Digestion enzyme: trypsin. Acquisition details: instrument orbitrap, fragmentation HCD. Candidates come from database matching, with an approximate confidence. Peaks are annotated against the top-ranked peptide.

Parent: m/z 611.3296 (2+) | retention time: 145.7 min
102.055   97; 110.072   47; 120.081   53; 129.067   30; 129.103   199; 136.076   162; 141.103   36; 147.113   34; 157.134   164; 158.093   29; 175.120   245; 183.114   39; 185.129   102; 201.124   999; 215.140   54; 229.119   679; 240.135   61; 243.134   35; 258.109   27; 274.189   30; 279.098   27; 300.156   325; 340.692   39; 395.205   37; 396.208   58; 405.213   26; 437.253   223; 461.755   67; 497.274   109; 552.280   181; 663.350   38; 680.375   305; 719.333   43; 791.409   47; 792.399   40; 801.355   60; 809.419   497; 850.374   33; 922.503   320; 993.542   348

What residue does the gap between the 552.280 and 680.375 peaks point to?
A difference of 128.095 is observed; it matches lysine (K), residue mass 128.095.

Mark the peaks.
y1 at 175.120, y2 at 274.189, y3 at 437.253, y4 at 552.280, y5 at 680.375, y5 2+ at 340.692, y6 at 809.419, y6 2+ at 405.213, y7 at 922.503, y7 2+ at 461.755, y8 at 993.542, y8 2+ at 497.274, b2 at 229.119, b3 at 300.156, y1-NH3 at 158.093, y5-NH3 at 663.350, y6-H2O at 791.409, y6-NH3 at 792.399, y6-H2O 2+ at 396.208, a2 at 201.124, int. LA-CO at 157.134, int. LA at 185.129, int. LE-CO at 215.140, int. LE at 243.134, int. DY at 279.098, Imm-E at 102.055, Imm-Y at 136.076

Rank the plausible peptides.
DLALEKDYVR
Confidence: 99%
Lower-ranked matches: none close